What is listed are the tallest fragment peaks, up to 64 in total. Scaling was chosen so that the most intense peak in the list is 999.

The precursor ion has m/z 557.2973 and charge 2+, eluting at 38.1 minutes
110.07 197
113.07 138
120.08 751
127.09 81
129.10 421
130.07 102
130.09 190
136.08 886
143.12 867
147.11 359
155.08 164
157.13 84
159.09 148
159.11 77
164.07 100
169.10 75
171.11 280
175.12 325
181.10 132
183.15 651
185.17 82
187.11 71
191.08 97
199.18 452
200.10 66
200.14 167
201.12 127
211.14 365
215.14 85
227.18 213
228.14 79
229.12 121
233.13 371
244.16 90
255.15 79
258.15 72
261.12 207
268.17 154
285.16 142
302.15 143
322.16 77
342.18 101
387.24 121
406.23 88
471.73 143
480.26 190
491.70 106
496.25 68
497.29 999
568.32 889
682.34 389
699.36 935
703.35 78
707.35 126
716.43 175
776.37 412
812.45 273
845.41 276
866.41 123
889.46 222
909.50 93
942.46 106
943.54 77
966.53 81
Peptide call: FGPLMAPPQR, probability 99%
Modified residues: none
Theoretical neutral mass: 1112.5801 Da
Error: -0.0 ppm
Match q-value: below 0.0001
Measured neutral mass: 1112.580 Da
Order not fixed by the main ion series: P7-Q9
Assignments:
110.07 197 n/a
113.07 138 n/a
120.08 751 imm(F)
127.09 81 n/a
129.10 421 n/a
130.07 102 n/a
130.09 190 n/a
136.08 886 n/a
143.12 867 n/a
147.11 359 n/a
155.08 164 n/a
157.13 84 n/a
159.09 148 n/a
159.11 77 n/a
164.07 100 n/a
169.10 75 n/a
171.11 280 n/a
175.12 325 y1+
181.10 132 n/a
183.15 651 n/a
185.17 82 n/a
187.11 71 n/a
191.08 97 n/a
199.18 452 n/a
200.10 66 n/a
200.14 167 n/a
201.12 127 n/a
211.14 365 n/a
215.14 85 n/a
227.18 213 n/a
228.14 79 n/a
229.12 121 n/a
233.13 371 n/a
244.16 90 n/a
255.15 79 n/a
258.15 72 n/a
261.12 207 n/a
268.17 154 n/a
285.16 142 n/a
302.15 143 b3+
322.16 77 n/a
342.18 101 internal PLM
387.24 121 n/a
406.23 88 n/a
471.73 143 n/a
480.26 190 y4-NH3+
491.70 106 n/a
496.25 68 n/a
497.29 999 y4+
568.32 889 y5+
682.34 389 y6-NH3+
699.36 935 y6+
703.35 78 n/a
707.35 126 n/a
716.43 175 n/a
776.37 412 n/a
812.45 273 y7+
845.41 276 n/a
866.41 123 n/a
889.46 222 n/a
909.50 93 y8+
942.46 106 n/a
943.54 77 n/a
966.53 81 y9+
Probable co-eluting peptide: GIPYFETSAK, charge 2, m/z 556.78; its peaks: y1+ 147.11, b2+ 171.11, b3+ 268.17, y4+ 406.23, y7+ 845.41, y8+ 942.46

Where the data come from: Digest: trypsin. Fragmentation technique: HCD.